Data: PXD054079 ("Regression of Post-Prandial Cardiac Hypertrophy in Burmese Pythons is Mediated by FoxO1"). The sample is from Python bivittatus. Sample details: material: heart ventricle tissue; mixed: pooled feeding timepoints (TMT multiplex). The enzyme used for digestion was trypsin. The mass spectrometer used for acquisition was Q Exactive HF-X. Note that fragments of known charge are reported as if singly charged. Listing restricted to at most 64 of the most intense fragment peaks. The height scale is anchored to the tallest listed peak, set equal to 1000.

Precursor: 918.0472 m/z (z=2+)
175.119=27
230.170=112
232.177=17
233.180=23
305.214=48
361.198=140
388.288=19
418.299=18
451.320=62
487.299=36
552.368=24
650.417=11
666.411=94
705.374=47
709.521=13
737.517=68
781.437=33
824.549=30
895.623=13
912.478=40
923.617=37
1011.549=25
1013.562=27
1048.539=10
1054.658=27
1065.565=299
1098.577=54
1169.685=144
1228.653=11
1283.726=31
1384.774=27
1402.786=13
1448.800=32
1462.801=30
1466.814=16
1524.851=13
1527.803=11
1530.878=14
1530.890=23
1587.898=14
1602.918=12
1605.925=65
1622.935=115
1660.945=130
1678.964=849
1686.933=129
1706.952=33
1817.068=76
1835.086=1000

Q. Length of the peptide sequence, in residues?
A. Residue count: 8.

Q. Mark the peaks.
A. 451.320: y1, 552.368: y2, 666.411: y3, 781.437: y4, 912.478: y5, 1011.549: y6, 1098.577: y7, 737.517: b1, 824.549: b2, 923.617: b3, 1054.658: b4, 1169.685: b5, 1283.726: b6, 1384.774: b7, 709.521: a1, 895.623: a3, 1835.086: prec, 305.214: whole tag

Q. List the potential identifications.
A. (+304.21)-K(+304.21)SVMDNTK(+304.21)
ID confidence: 99%
Other contenders: none found